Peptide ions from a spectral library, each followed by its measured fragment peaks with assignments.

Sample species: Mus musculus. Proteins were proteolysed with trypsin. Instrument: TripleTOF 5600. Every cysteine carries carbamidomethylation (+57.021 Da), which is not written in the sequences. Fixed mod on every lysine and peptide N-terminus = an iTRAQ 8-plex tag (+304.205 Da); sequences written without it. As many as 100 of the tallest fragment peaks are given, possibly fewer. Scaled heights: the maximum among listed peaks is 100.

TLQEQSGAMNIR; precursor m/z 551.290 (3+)
101.072(8) imm. Q
102.054(7) imm. E
129.065(8)
136.076(5)
139.087(5)
141.095(16)
143.104(14)
145.062(5)
145.105(12)
146.094(8)
147.109(7)
153.111(9)
157.095(11)
158.081(15)
158.093(11) y1-NH3
159.077(7)
160.088(100)
161.113(6)
162.094(32)
166.097(7)
171.058(27)
171.077(5)
175.118(30) y1
175.130(6)
195.074(5)
200.143(6)
201.179(18)
203.182(9)
205.189(7)
212.109(6)
215.137(5)
216.097(11) internal SGA
219.194(14)
221.194(7)
228.139(5)
240.098(10)
241.086(8)
244.086(11)
246.093(10)
258.116(5)
288.204(6) y2
305.207(12)
317.203(10)
327.134(7)
333.188(5)
347.255(6)
362.218(10)
362.236(18)
362.267(6)
385.221(10) y3-NH3
388.248(67)
402.251(11) y3
406.258(44) b1
411.202(5)
432.258(10)
435.241(5)
436.248(17)
447.319(5)
451.311(15)
473.340(6)
491.346(9) a2
501.333(13) b2-H2O
503.291(16)
516.263(5) y4-NH3
519.341(34) b2
519.375(5)
532.341(5)
533.282(18) y4
536.366(7)
564.294(5)
564.317(9)
564.401(6)
604.325(22) y5
619.401(8) a3
628.343(5)
629.247(13)
635.349(6)
646.401(5)
647.391(23)
647.412(15) b3
661.337(33) y6
661.359(23)
718.365(9)
728.328(5)
743.373(5)
748.378(57) y7
749.392(8)
776.424(6)
776.452(9) b4
789.406(10)
841.404(9)
858.388(5)
859.387(6)
859.412(13) y8-NH3
876.413(7)
876.441(12) y8
876.470(5)
1005.477(17) y9
1059.448(5)
1087.439(6)
P(correct): 0.99

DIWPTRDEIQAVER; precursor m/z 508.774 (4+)
129.104(4)
130.065(10)
132.081(23)
136.075(10)
139.088(4)
141.092(7)
141.104(7)
142.064(5)
143.102(11)
145.103(12)
145.112(5)
147.110(7)
154.058(4)
158.089(8) y1-NH3
159.092(86) imm. W
160.088(14)
161.111(5)
162.095(10)
163.110(5)
169.077(5)
170.058(6)
171.057(12)
171.112(5)
175.118(22) y1
183.119(3)
187.086(7)
199.108(3)
200.106(5)
201.122(4)
201.184(26)
203.184(10)
205.191(6)
219.193(15)
221.197(6)
223.198(4)
227.107(4)
229.122(4) y4-NH3++
241.129(4)
269.126(5)
287.137(5) y2-NH3
304.162(4) y2
304.228(6)
305.212(21) intact tag
313.187(4) internal IQA
322.237(4)
323.222(5)
362.234(9)
376.249(11)
398.252(3)
403.229(5) y3
404.280(5)
418.292(12)
418.310(6)
419.235(7)
420.236(100) b1
421.256(4)
451.317(25)
452.281(4)
453.208(6)
470.233(6) internal PTRD
474.262(8) y4
474.281(5)
487.316(9)
505.317(8)
505.333(10) a2
533.317(21) b2
547.338(5)
564.410(5)
571.281(8)
574.305(4)
574.354(4)
580.365(6)
582.250(5)
585.305(4)
599.274(9) internal PTRDE
599.295(9)
602.321(10) y5
620.355(6)
632.346(3)
647.344(4)
651.388(5)
665.354(8)
712.369(5)
715.403(3) y6
745.434(5)
784.424(4)
812.425(8)
844.446(5) y7
846.468(3)
870.466(3)
883.460(7)
911.449(5)
911.468(3)
959.466(4) y8
959.497(4)
982.534(5)
1098.557(4) y9-NH3
1289.683(4)
1296.655(5) y11-NH3
1313.680(23) y11
P(correct): 0.99

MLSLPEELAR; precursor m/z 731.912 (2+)
110.071(5)
141.093(6)
143.103(9)
145.100(7)
147.109(6)
157.094(4)
158.089(4) y1-NH3
159.095(5)
160.086(7)
162.095(5)
163.105(4)
169.106(3)
175.118(12) y1
201.182(12)
203.182(5)
205.187(3)
219.193(5)
223.207(4)
227.101(4)
255.082(10)
257.095(10)
272.166(5)
304.228(4)
305.210(8)
305.224(4)
322.230(10)
322.250(4)
342.212(3) y3-NH3
348.213(11)
356.147(8) internal PEE
376.236(4)
384.179(3)
390.181(4)
404.277(6)
408.248(6)
418.290(10)
420.233(3)
435.257(3)
436.246(23) b1
451.322(5)
469.230(5) internal LPEE
488.284(7) y4
517.352(3)
531.286(4)
534.271(3)
540.273(3)
549.328(7) b2
550.380(3)
558.306(3)
609.328(5)
618.354(11) b3-H2O
636.363(5) b3
644.317(3)
652.338(4)
671.334(5)
697.359(5) y6-NH3
703.336(5)
714.379(16) y6
715.354(3)
730.116(3)
749.457(6) b4
801.473(3)
827.450(11) y7
866.416(4)
867.378(3)
906.432(3)
914.458(4)
914.500(12) y8
915.482(3)
948.538(4)
979.481(3)
1027.540(5)
1027.590(19) y9
1028.552(9)
1037.562(4)
1045.571(5)
1047.598(3)
1104.593(5) b7
1105.570(4)
1118.576(3)
1140.611(4)
1158.606(48)
1158.638(28)
1158.713(3)
1159.550(4)
1159.673(3)
1160.501(3)
1242.640(4)
1244.657(6)
1289.696(6)
1296.666(3)
1302.717(5)
1314.704(3)
1316.711(9)
1317.768(4)
1318.728(11)
1320.676(6)
1320.754(5)
1462.808(100)
1606.736(3)
P(correct): 0.99